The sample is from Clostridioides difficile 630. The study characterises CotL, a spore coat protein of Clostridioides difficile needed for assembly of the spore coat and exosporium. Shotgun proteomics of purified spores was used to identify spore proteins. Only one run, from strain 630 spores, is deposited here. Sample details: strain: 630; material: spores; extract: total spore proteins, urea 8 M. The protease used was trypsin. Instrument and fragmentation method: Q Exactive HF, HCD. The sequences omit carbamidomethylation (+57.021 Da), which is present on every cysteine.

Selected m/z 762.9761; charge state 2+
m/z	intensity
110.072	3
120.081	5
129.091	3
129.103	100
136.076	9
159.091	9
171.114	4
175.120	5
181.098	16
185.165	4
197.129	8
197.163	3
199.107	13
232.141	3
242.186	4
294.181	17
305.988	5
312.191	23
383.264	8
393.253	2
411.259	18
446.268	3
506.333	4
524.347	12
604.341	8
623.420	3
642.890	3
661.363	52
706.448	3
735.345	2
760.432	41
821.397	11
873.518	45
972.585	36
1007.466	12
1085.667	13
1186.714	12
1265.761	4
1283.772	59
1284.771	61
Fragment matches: 171.11 [internal LG] | 175.12 [y(1)] | 181.10 [internal PT-H2O] | 199.11 [internal PT] | 232.14 [y(2)] | 242.19 [b(2)] | 294.18 [internal PTI-H2O] | 312.19 [internal PTI] | 383.26 [b(7) 2+] | 411.26 [internal PTIV] | 446.27 [y(4)] | 524.35 [internal PTIVL] | 604.34 [y(6)] | 661.36 [y(7)] | 760.43 [y(8)] | 873.52 [y(9)] | 972.59 [y(10)] | 1085.67 [y(11)] | 1186.71 [y(12)] | 1265.76 [y(13)-H2O] | 1283.77 [y(13)] | 1284.77 [y(13) M+1]
Candidates: {"IKPTIVLVGGTTLGR": 0.99}
Modified residues: none
Calculated mass: 1523.9399 Da
Bond coverage: 11 of 14
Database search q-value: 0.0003
Order not shown by the fragments: I1-K2, G10-T11, T12-L13